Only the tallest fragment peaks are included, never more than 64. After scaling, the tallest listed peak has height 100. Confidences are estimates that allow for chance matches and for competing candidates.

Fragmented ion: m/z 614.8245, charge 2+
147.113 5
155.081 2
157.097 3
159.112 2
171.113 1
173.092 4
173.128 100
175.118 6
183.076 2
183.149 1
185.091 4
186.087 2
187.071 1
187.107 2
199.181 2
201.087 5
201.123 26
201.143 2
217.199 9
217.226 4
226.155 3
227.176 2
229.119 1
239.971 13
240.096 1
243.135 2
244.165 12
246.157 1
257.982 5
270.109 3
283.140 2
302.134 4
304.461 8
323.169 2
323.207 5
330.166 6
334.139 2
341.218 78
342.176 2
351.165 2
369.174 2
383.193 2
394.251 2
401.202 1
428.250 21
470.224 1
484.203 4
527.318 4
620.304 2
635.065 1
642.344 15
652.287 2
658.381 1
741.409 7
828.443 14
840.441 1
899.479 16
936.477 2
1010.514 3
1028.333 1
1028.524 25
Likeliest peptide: SIEASVDVSPPK
Estimated probability: 99%
Close rivals: none
Explained intensity: 80%; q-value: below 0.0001; Protein: Protein AHNAK2 (AHNAK2, Q8IVF2); Protein positions: 2171-2182; Protein's organism: Homo sapiens; Measured neutral mass: 1227.634 Da
Assignments:
147.113 5 y1
155.081 2 unknown
157.097 3 internal-SP-CO
159.112 2 internal-SV-CO
171.113 1 unknown
173.092 4 internal-EA-CO
173.128 100 a2
175.118 6 unknown
183.076 2 internal-EA-H2O
183.149 1 unknown
185.091 4 internal-SP
186.087 2 unknown
187.071 1 unknown
187.107 2 internal-SV
199.181 2 unknown
201.087 5 internal-EA
201.123 26 b2
201.143 2 unknown
217.199 9 unknown
217.226 4 unknown
226.155 3 y2-H2O
227.176 2 unknown
229.119 1 unknown
239.971 13 unknown
240.096 1 unknown
243.135 2 internal-IE
244.165 12 y2
246.157 1 unknown
257.982 5 unknown
270.109 3 unknown
283.140 2 unknown
302.134 4 internal-SVD
304.461 8 unknown
323.169 2 unknown
323.207 5 y3-H2O
330.166 6 b3
334.139 2 unknown
341.218 78 y3
342.176 2 unknown
351.165 2 unknown
369.174 2 unknown
383.193 2 b4-H2O
394.251 2 unknown
401.202 1 b4
428.250 21 y4
470.224 1 b5-H2O
484.203 4 unknown
527.318 4 y5
620.304 2 unknown
635.065 1 unknown
642.344 15 y6
652.287 2 unknown
658.381 1 unknown
741.409 7 y7
828.443 14 y8
840.441 1 unknown
899.479 16 y9
936.477 2 unknown
1010.514 3 y10-H2O
1028.333 1 unknown
1028.524 25 y10

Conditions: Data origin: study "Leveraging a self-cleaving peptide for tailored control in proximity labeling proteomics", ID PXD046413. Sample origin: Homo sapiens. Sample conditions: material: cells; extract: streptavidin pull-down of biotinylated proteins. Digestion protease: trypsin. The spectra were recorded on Q Exactive HF. Fragments with a clear isotope pattern were recalculated as singly charged ions.